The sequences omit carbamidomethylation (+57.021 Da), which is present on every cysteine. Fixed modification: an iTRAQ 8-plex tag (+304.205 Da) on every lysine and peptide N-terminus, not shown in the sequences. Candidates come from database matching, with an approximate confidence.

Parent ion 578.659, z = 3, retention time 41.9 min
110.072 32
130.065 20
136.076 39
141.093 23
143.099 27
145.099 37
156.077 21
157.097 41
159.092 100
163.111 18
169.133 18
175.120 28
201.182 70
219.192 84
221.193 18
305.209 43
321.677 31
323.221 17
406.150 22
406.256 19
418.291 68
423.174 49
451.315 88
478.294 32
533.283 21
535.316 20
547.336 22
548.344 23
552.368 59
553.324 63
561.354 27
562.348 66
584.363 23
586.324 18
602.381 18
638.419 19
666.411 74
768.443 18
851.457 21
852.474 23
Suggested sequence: TFLWNSETK (99%)
Mods: only the fixed ones | Molecular formula: C66[13C]14H124N18[15N]2O22 | Backbone bonds with an ion: 6 of 8 | Observed mass: 1732.955 Da
Peaks accounted for: 451.315: y1, 552.368: y2, 768.443: y4, 406.256: b1, 553.324: b2, 666.411: b3, 535.316: b2-H2O, 638.419: a3, 159.092: imm W, 305.209: cleaved tag

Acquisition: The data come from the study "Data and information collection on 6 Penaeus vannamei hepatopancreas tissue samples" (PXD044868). Source species: Penaeus vannamei. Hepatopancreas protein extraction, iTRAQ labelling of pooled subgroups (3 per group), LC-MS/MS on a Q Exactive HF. Recorded for this sample: material: hepatopancreas; treatment: white spot syndrome virus infection; time: 12 h post infection. For digestion, trypsin was used. Note that the instrument was Q Exactive HF.